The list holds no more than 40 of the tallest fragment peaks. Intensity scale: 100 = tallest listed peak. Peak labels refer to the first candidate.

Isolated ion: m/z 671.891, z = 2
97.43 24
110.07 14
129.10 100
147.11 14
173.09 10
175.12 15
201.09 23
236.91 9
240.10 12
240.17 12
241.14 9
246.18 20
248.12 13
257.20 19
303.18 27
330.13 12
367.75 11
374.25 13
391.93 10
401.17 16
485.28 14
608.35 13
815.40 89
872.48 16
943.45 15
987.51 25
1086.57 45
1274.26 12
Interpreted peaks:
  147.11 y1 +K
  246.18 y2 +V
  872.48 y7
  987.51 y8 +D
  1086.57 y9 +V
  257.20 b2 +KK
  485.28 b8++
  129.10 y1-H2O
  240.17 b2-NH3
Best match: KKVDELQQQVK
Probability correct: 99%
Next best: none close
Modifications: none; Elemental formula: C58H103N17O19; Calculated monoisotopic mass: 1341.7616 Da; Explained intensity: 43%; Bond coverage: 6 of 10; Observed mass: 1341.767 Da

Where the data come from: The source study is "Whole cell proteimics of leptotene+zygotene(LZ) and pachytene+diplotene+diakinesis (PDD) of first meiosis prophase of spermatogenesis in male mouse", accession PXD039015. The sample derives from Mus musculus. Protein cleavage by trypsin. Precursors were fragmented using HCD; instrument: Q Exactive Plus.